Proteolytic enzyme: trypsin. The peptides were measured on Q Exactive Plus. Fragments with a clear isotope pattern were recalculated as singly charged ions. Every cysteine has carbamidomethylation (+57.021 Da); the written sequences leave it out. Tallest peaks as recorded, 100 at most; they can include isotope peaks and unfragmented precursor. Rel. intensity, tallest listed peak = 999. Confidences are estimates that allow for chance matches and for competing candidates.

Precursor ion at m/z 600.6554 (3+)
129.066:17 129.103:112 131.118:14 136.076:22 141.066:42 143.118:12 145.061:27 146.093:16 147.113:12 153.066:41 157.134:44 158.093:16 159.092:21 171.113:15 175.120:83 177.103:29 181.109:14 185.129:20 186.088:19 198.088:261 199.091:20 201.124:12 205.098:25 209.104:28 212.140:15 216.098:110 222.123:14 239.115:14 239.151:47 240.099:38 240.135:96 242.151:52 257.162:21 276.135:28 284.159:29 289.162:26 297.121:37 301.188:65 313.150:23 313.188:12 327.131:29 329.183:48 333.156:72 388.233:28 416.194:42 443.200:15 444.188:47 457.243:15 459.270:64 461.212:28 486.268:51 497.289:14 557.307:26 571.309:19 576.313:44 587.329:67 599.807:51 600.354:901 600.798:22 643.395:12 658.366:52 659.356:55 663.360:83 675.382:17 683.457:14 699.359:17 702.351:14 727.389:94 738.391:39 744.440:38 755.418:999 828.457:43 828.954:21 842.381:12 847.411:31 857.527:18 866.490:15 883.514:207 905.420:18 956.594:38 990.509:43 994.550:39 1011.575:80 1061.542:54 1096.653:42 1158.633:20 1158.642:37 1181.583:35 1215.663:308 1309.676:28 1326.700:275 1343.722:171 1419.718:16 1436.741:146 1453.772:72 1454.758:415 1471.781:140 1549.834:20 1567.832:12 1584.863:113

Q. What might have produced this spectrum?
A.
* GSALQQGFQKPAQAVNR (confidence 99%)

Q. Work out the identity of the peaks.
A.
int AV-CO	143.118
b2+	145.061
int AL-CO	157.134
y1-NH3+	158.093
int AV	171.113
y1+	175.120
int GF-CO	177.103
int AL	185.129
int QG	186.088
b3-H2O+	198.088
b3-H2O+ isotope	199.091
int GF	205.098
b3+	216.098
int LQ	242.151
int QK	257.162
int FQ	276.135
y2+	289.162
a4+	301.188
int ALQ	313.188
b4+	329.183
int QGF	333.156
y3+	388.233
b5+	457.243
y4+	459.270
int QQGF	461.212
y10-NH3++	571.309
y5+	587.329
y6+	658.366
y7-NH3+	738.391
y7+	755.418
y15++	828.457
y15++ isotope	828.954
y8-NH3+	866.490
y8+	883.514
y9-NH3+	994.550
y9+	1011.575
y10+	1158.633
y11+	1215.663
y12-NH3+	1326.700
y12+	1343.722
y13-NH3+	1454.758
y13+	1471.781
y14-NH3+	1567.832
y14+	1584.863

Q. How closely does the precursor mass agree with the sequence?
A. The theoretical m/z is 600.6552, which gives an error of +0.3 ppm.

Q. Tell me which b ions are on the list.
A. b2, b3, b4 and b5.

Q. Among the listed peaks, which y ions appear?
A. y1, y2, y3, y4, y5, y6, y7, y8, y9, y10, y11, y12, y13, y14 and y15.

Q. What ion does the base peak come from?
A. m/z 755.418: y7+, the last 7 residues (PAQAVNR), charge 1+.